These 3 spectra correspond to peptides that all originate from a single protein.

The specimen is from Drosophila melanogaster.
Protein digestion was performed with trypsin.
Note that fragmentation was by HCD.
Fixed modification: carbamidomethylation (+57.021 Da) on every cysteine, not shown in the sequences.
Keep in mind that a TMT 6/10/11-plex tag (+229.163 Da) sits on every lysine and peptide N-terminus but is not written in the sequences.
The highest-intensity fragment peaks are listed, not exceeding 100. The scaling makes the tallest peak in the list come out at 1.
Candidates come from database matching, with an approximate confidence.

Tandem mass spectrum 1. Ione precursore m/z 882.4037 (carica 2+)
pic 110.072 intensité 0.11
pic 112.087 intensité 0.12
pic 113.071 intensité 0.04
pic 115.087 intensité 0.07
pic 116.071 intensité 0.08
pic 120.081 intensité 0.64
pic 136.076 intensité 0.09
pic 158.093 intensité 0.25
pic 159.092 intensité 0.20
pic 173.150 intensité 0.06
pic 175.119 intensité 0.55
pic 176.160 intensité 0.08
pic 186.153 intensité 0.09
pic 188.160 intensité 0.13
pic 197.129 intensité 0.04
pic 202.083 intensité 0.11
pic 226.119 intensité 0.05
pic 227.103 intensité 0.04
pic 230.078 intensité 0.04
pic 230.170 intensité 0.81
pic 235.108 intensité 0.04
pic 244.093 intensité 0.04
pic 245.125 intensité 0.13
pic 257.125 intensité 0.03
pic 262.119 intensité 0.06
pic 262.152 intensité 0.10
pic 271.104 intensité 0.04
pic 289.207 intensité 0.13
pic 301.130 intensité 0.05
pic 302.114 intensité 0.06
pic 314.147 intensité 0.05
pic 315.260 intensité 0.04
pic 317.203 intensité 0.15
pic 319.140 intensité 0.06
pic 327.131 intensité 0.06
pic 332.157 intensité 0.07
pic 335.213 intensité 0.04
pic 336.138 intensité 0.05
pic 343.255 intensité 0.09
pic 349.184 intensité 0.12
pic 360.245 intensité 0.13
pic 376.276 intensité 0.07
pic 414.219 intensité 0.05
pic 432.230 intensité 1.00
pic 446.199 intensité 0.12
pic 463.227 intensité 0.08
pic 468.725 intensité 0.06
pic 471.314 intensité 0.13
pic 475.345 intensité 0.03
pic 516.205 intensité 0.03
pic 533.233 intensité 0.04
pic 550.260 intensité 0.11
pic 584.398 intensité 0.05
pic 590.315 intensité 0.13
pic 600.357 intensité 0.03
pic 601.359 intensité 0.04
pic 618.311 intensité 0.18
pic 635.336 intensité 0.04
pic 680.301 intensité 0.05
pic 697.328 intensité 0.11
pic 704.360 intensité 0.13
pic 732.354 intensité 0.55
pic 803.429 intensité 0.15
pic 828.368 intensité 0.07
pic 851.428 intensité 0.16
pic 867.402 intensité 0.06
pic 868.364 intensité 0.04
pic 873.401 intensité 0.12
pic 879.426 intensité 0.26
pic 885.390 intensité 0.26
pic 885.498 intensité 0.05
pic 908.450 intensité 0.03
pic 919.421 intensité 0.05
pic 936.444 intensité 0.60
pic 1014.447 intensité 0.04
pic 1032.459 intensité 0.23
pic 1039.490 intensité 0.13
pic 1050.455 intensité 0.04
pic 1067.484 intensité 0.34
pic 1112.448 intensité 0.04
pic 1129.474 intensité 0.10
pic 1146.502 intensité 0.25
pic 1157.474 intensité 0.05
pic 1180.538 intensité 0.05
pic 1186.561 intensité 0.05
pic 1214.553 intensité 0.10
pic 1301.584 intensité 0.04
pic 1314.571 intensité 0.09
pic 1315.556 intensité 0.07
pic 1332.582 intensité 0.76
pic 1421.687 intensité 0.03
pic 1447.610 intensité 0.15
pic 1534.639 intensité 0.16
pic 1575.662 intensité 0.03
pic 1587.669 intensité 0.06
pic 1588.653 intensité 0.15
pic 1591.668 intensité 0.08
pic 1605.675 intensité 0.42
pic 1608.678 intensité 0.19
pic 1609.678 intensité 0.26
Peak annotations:
y1 +R: 175.12
y2 +S: 262.15
y3 +S: 349.18
y4 +N: 463.23
y5 +S: 550.26
y6 +F: 697.33
y7 +M: 828.37
y8 +G: 885.39
y9 +F: 1032.46
y10 +N: 1146.50
y11 +W: 1332.58
y12 +D: 1447.61
b1 +S: 317.20
b2 +D: 432.23
b3 +W: 618.31
b4 +N: 732.35
b5 +F: 879.43
b6 +G: 936.44
b7 +M: 1067.48
b8 +F: 1214.55
b9 +S: 1301.58
y1-NH3: 158.09
y2-NH3: 245.13
y3-NH3: 332.16
y4-NH3: 446.20
y5-NH3: 533.23
y6-NH3: 680.30
y8-NH3: 868.36
y9-H2O: 1014.45
y10-NH3: 1129.47
y11-H2O: 1314.57
y11-NH3: 1315.56
b2-H2O: 414.22
b6-NH3: 919.42
b7-NH3: 1050.46
a1: 289.21
a3: 590.32
a4: 704.36
a5: 851.43
a6: 908.45
a7: 1039.49
a8: 1186.56
precursor-H2O++: 873.40
internal SN: 202.08
internal FS: 235.11
internal NF: 262.12
internal WN: 301.13
internal DW: 302.11
internal NFG: 319.14
internal FGM: 336.14
imm. R-NH3: 112.09
imm. F: 120.08
imm. W: 159.09
cleaved tag: 230.17
Suggested sequence: SDWNFGMFSNSSR
Conf.: 0.99
Other possibilities: none found

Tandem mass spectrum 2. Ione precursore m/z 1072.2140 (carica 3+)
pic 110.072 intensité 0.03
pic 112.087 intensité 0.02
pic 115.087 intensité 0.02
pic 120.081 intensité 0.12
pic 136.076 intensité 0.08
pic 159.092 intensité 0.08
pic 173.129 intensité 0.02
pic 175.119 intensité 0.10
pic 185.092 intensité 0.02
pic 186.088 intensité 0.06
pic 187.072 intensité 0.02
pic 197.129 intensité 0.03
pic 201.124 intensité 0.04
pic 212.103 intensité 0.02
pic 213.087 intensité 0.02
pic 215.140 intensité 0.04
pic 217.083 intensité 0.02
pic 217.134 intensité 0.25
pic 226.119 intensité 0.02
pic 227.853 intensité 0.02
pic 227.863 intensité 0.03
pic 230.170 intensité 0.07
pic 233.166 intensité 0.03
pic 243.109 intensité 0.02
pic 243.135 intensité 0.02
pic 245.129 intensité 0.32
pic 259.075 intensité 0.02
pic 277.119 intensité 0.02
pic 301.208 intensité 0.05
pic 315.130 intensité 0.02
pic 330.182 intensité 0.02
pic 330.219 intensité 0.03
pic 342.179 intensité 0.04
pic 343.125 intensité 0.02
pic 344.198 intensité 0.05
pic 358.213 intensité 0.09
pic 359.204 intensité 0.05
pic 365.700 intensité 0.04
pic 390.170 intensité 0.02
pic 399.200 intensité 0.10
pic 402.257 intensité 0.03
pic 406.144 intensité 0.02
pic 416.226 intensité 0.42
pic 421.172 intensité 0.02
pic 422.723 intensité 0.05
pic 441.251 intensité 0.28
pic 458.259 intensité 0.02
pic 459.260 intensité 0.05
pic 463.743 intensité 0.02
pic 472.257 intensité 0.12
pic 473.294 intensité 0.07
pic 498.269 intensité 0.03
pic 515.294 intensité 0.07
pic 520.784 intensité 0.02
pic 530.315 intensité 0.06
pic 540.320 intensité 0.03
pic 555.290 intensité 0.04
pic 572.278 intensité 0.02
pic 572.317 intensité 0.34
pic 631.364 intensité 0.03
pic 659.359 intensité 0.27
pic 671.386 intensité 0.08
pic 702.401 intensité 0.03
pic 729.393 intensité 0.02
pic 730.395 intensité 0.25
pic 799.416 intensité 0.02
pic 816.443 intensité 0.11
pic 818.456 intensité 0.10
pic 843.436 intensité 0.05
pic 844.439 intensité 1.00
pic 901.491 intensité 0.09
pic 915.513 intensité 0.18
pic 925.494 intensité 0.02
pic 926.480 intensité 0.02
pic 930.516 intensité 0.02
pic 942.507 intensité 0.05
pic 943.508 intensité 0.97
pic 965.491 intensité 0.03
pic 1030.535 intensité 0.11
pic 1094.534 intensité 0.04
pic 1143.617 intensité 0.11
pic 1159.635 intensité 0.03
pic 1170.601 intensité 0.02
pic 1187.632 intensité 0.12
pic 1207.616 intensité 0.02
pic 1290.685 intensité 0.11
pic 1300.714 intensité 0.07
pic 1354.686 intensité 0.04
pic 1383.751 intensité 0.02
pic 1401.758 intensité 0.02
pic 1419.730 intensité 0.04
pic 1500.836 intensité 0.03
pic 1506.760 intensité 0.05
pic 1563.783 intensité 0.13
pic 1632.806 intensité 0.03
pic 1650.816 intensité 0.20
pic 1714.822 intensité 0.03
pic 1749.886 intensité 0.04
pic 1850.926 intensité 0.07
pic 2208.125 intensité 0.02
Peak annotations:
y1 +R: 175.12
y3 +PS: 359.20
y4 +G: 416.23
y5 +V: 515.29
y6 +G: 572.32
y7 +V: 671.39
y8 +F: 818.46
y9 +M[Oxidation]: 965.49
y10 +E: 1094.53
y11 +L: 1207.62
y12 +F: 1354.69
y16: 1714.82
b1 +A: 301.21
b2 +T: 402.26
b3 +A: 473.29
b4 +G: 530.32
b5 +E: 659.36
b6 +A: 730.40
b7 +N: 844.44
b8 +V: 943.51
b10 +PF: 1187.63
b11 +I: 1300.71
b12 +T: 1401.76
b13 +V: 1500.84
y3-NH3: 342.18
y4-NH3: 399.20
y5-NH3: 498.27
y6-NH3: 555.29
y9-CH4SO: 901.49
y10-CH4SO: 1030.54
y11-CH4SO: 1143.62
y12-CH4SO: 1290.69
y13-CH4SO: 1419.73
y14-CH4SO: 1506.76
y15-CH4SO: 1563.78
y16-CH4SO: 1650.82
y17-CH4SO: 1749.89
y18-CH4SO: 1850.93
b8-H2O: 925.49
b8-NH3: 926.48
b10-NH3: 1170.60
b12-H2O: 1383.75
a5: 631.36
a6: 702.40
a7: 816.44
a8: 915.51
a10: 1159.64
internal TV-CO: 173.13
internal PS: 185.09
internal AN: 186.09
internal GE: 187.07
internal VP: 197.13
internal TV: 201.12
internal IT: 215.14
internal SE: 217.08
internal PF-CO: 217.13
internal LE: 243.14
internal PF: 245.13
internal EF: 277.12
internal EAN: 315.13
internal VPF: 344.20
internal PFI: 358.21
internal LEM[Oxidation]: 390.17
internal GSEF: 421.17
internal PFIT: 459.26
imm. R-NH3: 112.09
imm. F: 120.08
cleaved tag: 230.17
Suggested sequence: ATAGEANVPFITVSGSEFLEM[Oxidation]FVGVGPSR
Conf.: 0.99
Other possibilities: none found

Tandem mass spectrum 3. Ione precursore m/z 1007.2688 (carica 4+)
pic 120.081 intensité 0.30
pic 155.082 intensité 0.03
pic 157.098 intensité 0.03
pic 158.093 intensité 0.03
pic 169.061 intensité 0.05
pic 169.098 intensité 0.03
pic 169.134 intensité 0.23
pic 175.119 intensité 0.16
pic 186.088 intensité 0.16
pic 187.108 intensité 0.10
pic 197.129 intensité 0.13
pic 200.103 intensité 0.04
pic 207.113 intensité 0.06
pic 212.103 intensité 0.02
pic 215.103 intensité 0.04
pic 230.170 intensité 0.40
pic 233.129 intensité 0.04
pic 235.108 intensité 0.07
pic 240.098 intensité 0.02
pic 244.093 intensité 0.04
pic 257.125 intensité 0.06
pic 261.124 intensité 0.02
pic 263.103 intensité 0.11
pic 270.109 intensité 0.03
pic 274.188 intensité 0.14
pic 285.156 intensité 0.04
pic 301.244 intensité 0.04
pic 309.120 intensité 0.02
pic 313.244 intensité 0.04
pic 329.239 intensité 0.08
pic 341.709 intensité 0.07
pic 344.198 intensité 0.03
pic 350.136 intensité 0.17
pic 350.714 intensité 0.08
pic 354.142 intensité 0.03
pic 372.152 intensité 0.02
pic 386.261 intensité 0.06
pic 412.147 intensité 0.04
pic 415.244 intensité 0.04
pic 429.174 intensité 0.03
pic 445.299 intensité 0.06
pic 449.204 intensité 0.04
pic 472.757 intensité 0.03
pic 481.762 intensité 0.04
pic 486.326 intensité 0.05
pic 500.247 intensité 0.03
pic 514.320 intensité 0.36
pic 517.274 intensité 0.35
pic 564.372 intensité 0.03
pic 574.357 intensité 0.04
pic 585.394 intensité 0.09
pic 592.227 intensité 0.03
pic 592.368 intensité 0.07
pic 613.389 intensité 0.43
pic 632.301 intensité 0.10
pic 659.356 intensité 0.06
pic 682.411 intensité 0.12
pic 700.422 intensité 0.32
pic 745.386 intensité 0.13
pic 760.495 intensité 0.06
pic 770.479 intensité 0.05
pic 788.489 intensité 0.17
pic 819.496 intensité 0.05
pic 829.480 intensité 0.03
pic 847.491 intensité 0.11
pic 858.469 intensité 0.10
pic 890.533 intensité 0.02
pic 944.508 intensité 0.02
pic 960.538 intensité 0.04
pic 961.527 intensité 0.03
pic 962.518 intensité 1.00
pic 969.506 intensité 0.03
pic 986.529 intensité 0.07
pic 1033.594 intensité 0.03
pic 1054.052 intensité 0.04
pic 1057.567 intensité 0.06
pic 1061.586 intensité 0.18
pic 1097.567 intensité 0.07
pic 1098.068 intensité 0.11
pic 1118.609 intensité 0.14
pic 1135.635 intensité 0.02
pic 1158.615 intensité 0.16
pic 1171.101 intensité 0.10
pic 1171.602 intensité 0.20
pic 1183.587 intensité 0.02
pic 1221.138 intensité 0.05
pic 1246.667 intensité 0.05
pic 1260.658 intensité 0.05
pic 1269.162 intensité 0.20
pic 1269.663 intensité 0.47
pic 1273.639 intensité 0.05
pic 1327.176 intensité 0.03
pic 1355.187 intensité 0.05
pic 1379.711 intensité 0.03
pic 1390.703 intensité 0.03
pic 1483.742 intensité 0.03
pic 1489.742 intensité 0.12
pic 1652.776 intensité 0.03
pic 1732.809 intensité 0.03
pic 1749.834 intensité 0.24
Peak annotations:
y1 +R: 175.12
y2 +V: 274.19
y4 +NE: 517.27
y5 +D: 632.30
y6 +I: 745.39
y7 +L: 858.47
y8 +Q: 986.53
y9 +A: 1057.57
y10 +T: 1158.62
y11 +D: 1273.64
y14 +YSE: 1652.78
y15 +P: 1749.83
y16++ +K: 1054.05
y17++ +S: 1097.57
y18++ +F: 1171.10
y22++: 1355.19
y23++ +A: 1390.70
b1 +V: 329.24
b2 +G: 386.26
b3 +Q: 514.32
b4 +V: 613.39
b5 +S: 700.42
b6 +F: 847.49
b7 +D: 962.52
b8 +V: 1061.59
b9 +G: 1118.61
b10 +Q: 1246.67
b13 +AGD: 1489.74
y1-NH3: 158.09
y4-NH3: 500.25
y8-NH3: 969.51
y15-NH3: 1732.81
b5-H2O: 682.41
b6-H2O: 829.48
b7-H2O: 944.51
b20-NH3++: 1260.66
a1: 301.24
a3: 486.33
a4: 585.39
a6: 819.50
a8: 1033.59
internal VG: 157.10
internal VS-H2O: 169.10
internal PV-CO: 169.13
internal GQ: 186.09
internal VS: 187.11
internal PV: 197.13
internal QA: 200.10
internal SF-CO: 207.11
internal DV: 215.10
internal PY-CO: 233.13
internal SF: 235.11
internal NE: 244.09
internal GQA: 257.13
internal PY: 261.12
internal FD: 263.10
internal GDP: 270.11
internal GQV: 285.16
internal PVF: 344.20
internal SFD: 350.14
internal QAGD: 372.15
internal SK: 445.30
internal VSFD: 449.20
internal FSK-H2O: 574.36
internal PYSED: 592.23
internal FSK: 592.37
internal PVFSK: 788.49
imm. F: 120.08
cleaved tag: 230.17
y17++ iso1: 1098.07
y18++ iso1: 1171.60
Suggested sequence: VGQVSFDVGQAGDPVFSKPYSEDTAQLIDNEVR
Conf.: 0.99
Other possibilities: none found

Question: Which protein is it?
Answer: AFG3 like matrix AAA peptidase subunit 2, isoform A (Afg3l2, Q8T4G5).

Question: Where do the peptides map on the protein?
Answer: SDWNFGMFSNSSR (124-136), ATAGEANVPFITVSGSEFLEMFVGVGPSR (380-408), VGQVSFDVGQAGDPVFSKPYSEDTAQLIDNEVR (688-720).

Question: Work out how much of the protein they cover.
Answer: Coverage = 75/826 residues = 9%.